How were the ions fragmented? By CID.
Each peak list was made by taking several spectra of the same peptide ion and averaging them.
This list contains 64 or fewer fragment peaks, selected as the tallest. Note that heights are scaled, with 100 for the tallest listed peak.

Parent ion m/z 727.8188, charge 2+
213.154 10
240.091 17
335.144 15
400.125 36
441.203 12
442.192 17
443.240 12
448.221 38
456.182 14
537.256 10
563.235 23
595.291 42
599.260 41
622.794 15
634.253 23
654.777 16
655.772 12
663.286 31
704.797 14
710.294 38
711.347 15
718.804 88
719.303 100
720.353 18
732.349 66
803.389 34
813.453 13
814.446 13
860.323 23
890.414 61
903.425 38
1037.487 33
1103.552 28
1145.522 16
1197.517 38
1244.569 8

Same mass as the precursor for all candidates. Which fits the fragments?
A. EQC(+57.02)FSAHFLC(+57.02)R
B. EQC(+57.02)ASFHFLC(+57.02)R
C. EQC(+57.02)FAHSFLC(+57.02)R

A. Counting the matched b and y ions gives 11 for A, 9 for B and 9 for C.

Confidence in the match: near certain
Labelled peaks: 240.091 b2-H2O, 335.144 y2, 400.125 b3-H2O, 448.221 y3, 595.291 y4, 599.260 y9 2+, 654.777 y10-NH3 2+, 663.286 y10 2+, 718.804 p-H2O 2+, 719.303 p-NH3 2+, 732.349 y5, 803.389 y6, 860.323 b7, 890.414 y7, 1037.487 y8, 1197.517 y9